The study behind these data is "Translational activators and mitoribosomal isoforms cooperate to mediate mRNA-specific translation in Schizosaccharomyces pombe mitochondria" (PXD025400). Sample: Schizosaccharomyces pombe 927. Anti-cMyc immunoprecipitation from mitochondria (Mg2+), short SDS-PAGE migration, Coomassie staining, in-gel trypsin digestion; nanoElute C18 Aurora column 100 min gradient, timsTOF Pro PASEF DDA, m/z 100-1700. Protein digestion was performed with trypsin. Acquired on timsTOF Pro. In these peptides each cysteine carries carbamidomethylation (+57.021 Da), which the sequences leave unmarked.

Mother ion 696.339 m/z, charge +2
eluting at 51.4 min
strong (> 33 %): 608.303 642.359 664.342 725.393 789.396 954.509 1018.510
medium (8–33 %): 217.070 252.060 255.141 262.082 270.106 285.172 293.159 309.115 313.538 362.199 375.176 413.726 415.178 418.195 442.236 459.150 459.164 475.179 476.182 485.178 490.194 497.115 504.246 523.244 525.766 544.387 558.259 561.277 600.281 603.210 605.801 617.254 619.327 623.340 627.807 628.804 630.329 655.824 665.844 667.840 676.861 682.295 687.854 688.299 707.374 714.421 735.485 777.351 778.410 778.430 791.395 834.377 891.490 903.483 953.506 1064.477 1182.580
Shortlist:
* M[Oxidation]NIDLM[Oxidation]SISAHK	0.90
Formula: C57H98N16O20S2
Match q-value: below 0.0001
Protein: Probable cysteine desulfurase, mitochondrial (SPBC21D10.11c, O74351)
Protein's organism: Schizosaccharomyces pombe
Order not shown by the fragments: M1-N2, S7-I8, S9-K12
Identified fragments: 262.08 b2+, 375.18 b3+, 442.24 y4+, 490.19 b4+, 642.36 y6+, 664.34 precursor-CH4SO++, 725.39 y7-CH4SO+, 789.40 y7+, 953.51 y9-CH4SO+